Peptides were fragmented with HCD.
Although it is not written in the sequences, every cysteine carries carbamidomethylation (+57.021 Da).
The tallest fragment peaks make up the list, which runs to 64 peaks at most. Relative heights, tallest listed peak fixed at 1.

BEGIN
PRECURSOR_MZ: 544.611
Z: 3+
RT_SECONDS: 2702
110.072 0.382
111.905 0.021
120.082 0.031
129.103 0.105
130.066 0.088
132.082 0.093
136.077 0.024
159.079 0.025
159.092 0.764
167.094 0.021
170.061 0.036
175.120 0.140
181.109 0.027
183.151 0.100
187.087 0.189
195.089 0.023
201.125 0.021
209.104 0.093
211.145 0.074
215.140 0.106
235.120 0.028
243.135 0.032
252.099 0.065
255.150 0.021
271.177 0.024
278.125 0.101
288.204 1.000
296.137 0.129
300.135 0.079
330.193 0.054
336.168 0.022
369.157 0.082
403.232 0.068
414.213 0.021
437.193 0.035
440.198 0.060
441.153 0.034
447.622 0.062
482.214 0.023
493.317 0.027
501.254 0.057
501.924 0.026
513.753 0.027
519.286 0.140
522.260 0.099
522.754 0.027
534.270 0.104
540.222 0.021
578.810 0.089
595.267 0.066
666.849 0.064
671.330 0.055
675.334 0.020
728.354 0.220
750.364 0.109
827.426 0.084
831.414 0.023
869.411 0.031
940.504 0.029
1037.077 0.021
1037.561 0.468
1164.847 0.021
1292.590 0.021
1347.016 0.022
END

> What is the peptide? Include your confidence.
[Acetyl]-AWSAHPLVGHMDLR
How sure: 0.99

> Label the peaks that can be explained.
imm(H): 110.072
int(SA): 159.079
imm(W): 159.092
int(GH-CO): 167.094
y1: 175.120
int(AH-CO): 181.109
int(PL-CO): 183.151
int(GH): 195.089
int(AH): 209.104
int(PL): 211.145
int(HP): 235.120
y2-NH3: 271.177
int(SAH-H2O): 278.125
y2: 288.204
int(SAH): 296.137
b2: 300.135
y5^2: 336.168
b3-H2O: 369.157
y3: 403.232
y7^2: 414.213
b4-H2O: 440.198
int(WSAH): 482.214
y9^2: 519.286
y4: 534.270
y10-H2O^2: 578.810
b5: 595.267
y12^2: 666.849
y5: 671.330
y6: 728.354
y7: 827.426
y8: 940.504
y9: 1037.561

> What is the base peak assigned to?
At m/z 288.204 the ion is y2, which denotes the last 2 residues (LR), charge 1+.

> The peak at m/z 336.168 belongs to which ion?
The peak at m/z 336.168 comes from y5^2, that is, the last 5 residues (HMDLR), charge 2+.

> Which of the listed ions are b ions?
b2 and b5.